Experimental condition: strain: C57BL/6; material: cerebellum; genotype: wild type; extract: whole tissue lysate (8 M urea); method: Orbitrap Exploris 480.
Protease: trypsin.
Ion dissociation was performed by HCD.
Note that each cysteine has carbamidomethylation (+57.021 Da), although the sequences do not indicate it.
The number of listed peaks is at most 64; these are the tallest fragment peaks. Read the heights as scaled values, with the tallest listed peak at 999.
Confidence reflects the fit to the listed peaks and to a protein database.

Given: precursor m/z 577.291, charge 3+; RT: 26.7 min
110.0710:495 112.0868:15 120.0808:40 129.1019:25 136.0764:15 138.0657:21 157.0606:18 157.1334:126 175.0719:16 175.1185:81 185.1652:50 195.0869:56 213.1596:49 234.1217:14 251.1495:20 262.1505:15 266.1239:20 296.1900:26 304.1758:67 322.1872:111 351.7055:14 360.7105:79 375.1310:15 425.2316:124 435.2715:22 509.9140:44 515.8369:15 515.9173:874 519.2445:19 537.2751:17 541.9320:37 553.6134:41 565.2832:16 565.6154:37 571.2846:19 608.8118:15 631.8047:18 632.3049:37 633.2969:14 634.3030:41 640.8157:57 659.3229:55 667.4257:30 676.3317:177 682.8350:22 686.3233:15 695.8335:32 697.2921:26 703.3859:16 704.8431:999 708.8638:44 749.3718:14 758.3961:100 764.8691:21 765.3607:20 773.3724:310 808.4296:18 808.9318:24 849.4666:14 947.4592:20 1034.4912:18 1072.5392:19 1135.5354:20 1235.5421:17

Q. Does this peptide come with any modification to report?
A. No modification to report.

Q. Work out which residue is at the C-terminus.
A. Arginine (R).

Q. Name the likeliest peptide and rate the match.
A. ALHGAQTSDEERFLR
Probability: 99%
Alternative assignments: none in contention

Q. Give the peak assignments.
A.
* 175.1185 = y1
* 435.2715 = y3
* 296.1900 = y4²⁺
* 360.7105 = y5²⁺
* 425.2316 = y6²⁺
* 640.8157 = y10²⁺
* 676.3317 = y11²⁺
* 704.8431 = y12²⁺
* 773.3724 = y13²⁺
* 515.9173 = y13³⁺
* 553.6134 = y14³⁺
* 322.1872 = b3
* 703.3859 = y5-NH3
* 351.7055 = y5-H2O²⁺
* 947.4592 = y7-NH3
* 1034.4912 = y8-NH3
* 1135.5354 = y9-NH3
* 631.8047 = y10-H2O²⁺
* 632.3049 = y10-NH3²⁺
* 695.8335 = y12-H2O²⁺
* 304.1758 = b3-H2O
* 157.1334 = a2
* 571.2846 = prec-H2O³⁺
* 195.0869 = int. HG
* 251.1495 = int. LH
* 266.1239 = int. HGA
* 110.0710 = immonium H
* 112.0868 = immonium R-NH3
* 120.0808 = immonium F